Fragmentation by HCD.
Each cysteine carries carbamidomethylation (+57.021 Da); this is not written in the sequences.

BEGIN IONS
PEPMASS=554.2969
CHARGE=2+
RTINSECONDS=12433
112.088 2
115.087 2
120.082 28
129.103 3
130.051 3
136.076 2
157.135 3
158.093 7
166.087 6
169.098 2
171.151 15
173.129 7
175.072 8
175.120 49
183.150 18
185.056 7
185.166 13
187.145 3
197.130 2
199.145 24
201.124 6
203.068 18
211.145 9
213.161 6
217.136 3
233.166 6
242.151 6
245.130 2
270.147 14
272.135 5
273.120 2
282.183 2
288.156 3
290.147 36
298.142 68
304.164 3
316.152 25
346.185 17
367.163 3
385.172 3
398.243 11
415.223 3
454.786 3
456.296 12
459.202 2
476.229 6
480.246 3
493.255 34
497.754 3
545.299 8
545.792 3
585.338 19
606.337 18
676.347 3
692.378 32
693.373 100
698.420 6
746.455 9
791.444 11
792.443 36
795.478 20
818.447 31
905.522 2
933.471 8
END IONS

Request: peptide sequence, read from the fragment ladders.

Given a precursor m/z of 554.2969 and a charge of 2+, the neutral mass equals 1106.579 Da.

With water plus a proton (19.018) as the starting point, the y ladder from the C-terminus reads:
y1 175.120: +156.102 = R
y3 346.185: +171.065 = possibly G + N
y4 493.255: +147.070 = F
y5 606.337: +113.082 = L/I
y6 693.373: +87.036 = S
y7 792.443: +99.070 = V
y8 905.522: +113.079 = L/I
Last y ion to whole peptide (MH+): 202.06 = possibly A + M, or D + S

b series read N-terminus first; origin at a proton (1.007):
b2 203.068: +202.061 = possibly A + M, or D + S
b3 316.152: +113.084 = L/I
b4 415.223: +99.071 = V
b(n) 933.471: +518.248 = an open gap
From the end of the b ladder to the whole peptide (MH+, less water): 156.10 = R

Reading, N- to C-terminus: [gap 202.061]LVSLF[gap 171.065]R (unresolved stretches are given as masses). Each L may be isoleucine.

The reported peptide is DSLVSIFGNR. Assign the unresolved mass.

202.061 = DS (calculated 202.059)
171.065 = GN (calculated 171.064)
Peptide mass: 1106.572 Da (calculated).

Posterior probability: 99%
Fragment ions: 112.088 imm R-NH3; 120.082 imm F; 158.093 y1-NH3; 173.129 SL-CO internal; 175.072 a2; 175.120 y1; 185.056 b2-H2O; 185.166 LV-CO internal; 201.124 SL internal; 203.068 b2; 213.161 LV internal; 272.135 y2-NH3; 288.156 a3; 298.142 b3-H2O; 316.152 b3; 346.185 y3; 415.223 b4; 476.229 y4-NH3; 493.255 y4; 606.337 y5; 676.347 y6-NH3; 693.373 y6; 792.443 y7; 905.522 y8; 933.471 b9